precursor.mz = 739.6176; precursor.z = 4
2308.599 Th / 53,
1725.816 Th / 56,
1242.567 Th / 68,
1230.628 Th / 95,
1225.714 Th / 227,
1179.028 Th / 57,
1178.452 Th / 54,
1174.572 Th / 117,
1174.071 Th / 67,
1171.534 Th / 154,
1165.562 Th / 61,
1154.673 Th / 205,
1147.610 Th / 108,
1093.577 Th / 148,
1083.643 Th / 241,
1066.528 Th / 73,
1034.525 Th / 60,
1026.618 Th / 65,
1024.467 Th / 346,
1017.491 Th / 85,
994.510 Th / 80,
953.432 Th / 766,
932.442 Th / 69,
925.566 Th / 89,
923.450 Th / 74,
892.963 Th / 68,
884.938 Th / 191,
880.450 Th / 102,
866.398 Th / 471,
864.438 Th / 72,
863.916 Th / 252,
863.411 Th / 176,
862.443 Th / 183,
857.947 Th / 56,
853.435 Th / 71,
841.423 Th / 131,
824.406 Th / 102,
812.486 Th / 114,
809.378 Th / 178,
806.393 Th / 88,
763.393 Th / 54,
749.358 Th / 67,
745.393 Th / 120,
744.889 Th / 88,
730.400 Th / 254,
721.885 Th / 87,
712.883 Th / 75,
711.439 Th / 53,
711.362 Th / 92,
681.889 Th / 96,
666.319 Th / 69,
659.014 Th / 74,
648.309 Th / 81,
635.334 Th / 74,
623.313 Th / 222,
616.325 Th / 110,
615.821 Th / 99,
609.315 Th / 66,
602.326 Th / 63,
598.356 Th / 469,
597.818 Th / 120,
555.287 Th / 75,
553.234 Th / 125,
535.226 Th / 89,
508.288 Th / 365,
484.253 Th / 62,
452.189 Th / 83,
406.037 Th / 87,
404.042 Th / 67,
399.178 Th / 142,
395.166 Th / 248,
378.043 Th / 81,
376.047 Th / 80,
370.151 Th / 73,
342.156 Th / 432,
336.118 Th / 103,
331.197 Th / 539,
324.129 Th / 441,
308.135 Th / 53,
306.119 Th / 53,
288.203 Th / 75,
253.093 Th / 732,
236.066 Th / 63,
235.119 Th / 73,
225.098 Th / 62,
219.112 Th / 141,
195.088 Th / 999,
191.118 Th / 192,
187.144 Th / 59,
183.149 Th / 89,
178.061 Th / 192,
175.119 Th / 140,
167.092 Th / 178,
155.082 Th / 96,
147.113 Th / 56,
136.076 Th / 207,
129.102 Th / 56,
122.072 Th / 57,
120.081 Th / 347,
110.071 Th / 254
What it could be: {"GHFGPLNTVAVHPSGK[+114.0429]AFASGGEDGYIR": "very strong, 99%"}
PTMs: a diglycine remnant of ubiquitin on K16
Chemical formula: C131H195N39O40
Explained intensity: 50%
Protein match: Eukaryotic translation initiation factor 3 subunit I (TIF34, A0A0F7SN73)
Species: Phaffia rhodozyma
Neutral mass: 2954.441 Da
Fragment annotation:
imm. H: 110.071
imm. F: 120.081
imm. Y: 136.076
internal GP: 155.082
a2: 167.092
y1: 175.119
internal AF-CO: 191.118
b2: 195.088
internal AF: 219.112
internal HP: 235.119
y2: 288.203
internal DGY: 336.118
b3: 342.156
b4: 399.178
internal PSGK[+114.0429]: 484.253
y4: 508.288
internal PSGK[+114.0429]A: 555.287
b6: 609.315
b12 2+: 615.821
b12 2+ iso1: 616.325
y5: 623.313
b8-H2O: 806.393
y7: 809.378
b8: 824.406
y16 2+: 863.411
y16 2+ iso1: 863.916
y8: 866.398
b17 2+: 892.963
y9: 953.432
b10: 994.510
y10: 1024.467
y20 2+: 1066.528
b11: 1093.577
y22-NH3 2+: 1165.562
y11: 1171.534
y22 2+: 1174.071
y22 2+ iso1: 1174.572
b12: 1230.628
y12: 1242.567
y16: 1725.816

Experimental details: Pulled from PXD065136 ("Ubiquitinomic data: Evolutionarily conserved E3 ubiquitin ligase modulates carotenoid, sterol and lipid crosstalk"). The biological material was derived from Phaffia rhodozyma. Sample conditions: strain: CBS 6938; genotype: wild type; material: cells; time: 12 h culture; extract: K-ε-GG ubiquitin remnant peptide enrichment. Digestion enzyme: trypsin. The instrument was Q Exactive HF-X, and the fragmentation method was HCD.